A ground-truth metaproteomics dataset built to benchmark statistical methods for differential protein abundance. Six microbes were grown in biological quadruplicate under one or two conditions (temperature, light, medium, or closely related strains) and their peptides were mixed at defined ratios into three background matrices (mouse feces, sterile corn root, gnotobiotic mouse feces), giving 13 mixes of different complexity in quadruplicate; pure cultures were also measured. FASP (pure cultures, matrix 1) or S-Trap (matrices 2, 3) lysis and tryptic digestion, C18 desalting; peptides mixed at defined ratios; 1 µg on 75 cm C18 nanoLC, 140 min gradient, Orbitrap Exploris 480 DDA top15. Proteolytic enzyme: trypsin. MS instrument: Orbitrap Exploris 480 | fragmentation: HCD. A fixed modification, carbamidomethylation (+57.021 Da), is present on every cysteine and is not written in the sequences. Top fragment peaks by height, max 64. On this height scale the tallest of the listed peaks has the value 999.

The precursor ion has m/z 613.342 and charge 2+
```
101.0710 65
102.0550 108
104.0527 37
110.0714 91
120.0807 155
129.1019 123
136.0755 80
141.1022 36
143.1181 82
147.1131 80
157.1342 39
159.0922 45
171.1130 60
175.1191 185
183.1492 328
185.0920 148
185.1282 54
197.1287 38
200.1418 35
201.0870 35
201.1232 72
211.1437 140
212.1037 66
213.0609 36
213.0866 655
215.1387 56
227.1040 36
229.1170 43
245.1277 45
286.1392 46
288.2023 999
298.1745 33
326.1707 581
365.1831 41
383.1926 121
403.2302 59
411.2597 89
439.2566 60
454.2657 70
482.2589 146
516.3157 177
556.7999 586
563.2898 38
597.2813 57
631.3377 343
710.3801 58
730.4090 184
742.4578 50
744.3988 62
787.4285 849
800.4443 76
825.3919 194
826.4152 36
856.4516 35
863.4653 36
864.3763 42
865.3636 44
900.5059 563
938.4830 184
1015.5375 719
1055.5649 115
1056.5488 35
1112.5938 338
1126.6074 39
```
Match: IPDLGVDLDIR, 0.99
Elemental formula: C54H92N14O18 | Share of listed intensity explained: 77% | Bonds covered: 10 of 10
Fragment ions:
143.1181	int LG-CO
171.1130	int LG
175.1191	y1
183.1492	a2
185.0920	int PD-CO
201.1232	int DL-CO
211.1437	b2
213.0866	int PD
229.1170	int DL
286.1392	int DLG
288.2023	y2
298.1745	a3
326.1707	b3
383.1926	int PDLG
403.2302	y3
411.2597	a4
439.2566	b4
482.2589	int PDLGV
516.3157	y4
556.7999	y10++
631.3377	y5
730.4090	y6
787.4285	y7
900.5059	y8
938.4830	b9
1015.5375	y9
1112.5938	y10